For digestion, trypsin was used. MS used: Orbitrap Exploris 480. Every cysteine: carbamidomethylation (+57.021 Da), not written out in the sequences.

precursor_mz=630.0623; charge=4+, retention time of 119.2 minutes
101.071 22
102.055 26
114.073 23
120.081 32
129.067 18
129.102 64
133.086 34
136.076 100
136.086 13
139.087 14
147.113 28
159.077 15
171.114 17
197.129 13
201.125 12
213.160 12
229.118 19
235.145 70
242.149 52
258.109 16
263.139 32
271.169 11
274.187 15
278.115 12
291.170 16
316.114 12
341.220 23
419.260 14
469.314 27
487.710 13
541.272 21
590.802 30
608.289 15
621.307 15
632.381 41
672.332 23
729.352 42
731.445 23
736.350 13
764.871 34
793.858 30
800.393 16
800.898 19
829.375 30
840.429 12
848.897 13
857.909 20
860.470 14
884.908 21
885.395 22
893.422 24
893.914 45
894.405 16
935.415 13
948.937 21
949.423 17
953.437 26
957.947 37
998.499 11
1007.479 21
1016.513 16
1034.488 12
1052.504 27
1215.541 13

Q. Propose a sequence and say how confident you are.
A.
1. KGALVYVEADAANYVFERDDGSK (prob. 99%)

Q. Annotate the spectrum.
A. 147.113 (y1) | 291.170 (y3) | 953.437 (y8) | 1052.504 (y9) | 608.289 (y10++) | 736.350 (y13++) | 793.858 (y14++) | 829.375 (y15++) | 893.914 (y16++) | 469.314 (b5) | 632.381 (b6) | 731.445 (b7) | 129.102 (y1-H2O) | 935.415 (y8-H2O) | 1034.488 (y9-H2O) | 884.908 (y16-H2O++) | 885.395 (y16-NH3++) | 120.081 (b3-H2O++) | 242.149 (int(GAL)) | 258.109 (int(ADA)) | 316.114 (int(EAD)) | 341.220 (int(GALV)) | 102.055 (immonium E) | 136.076 (immonium Y)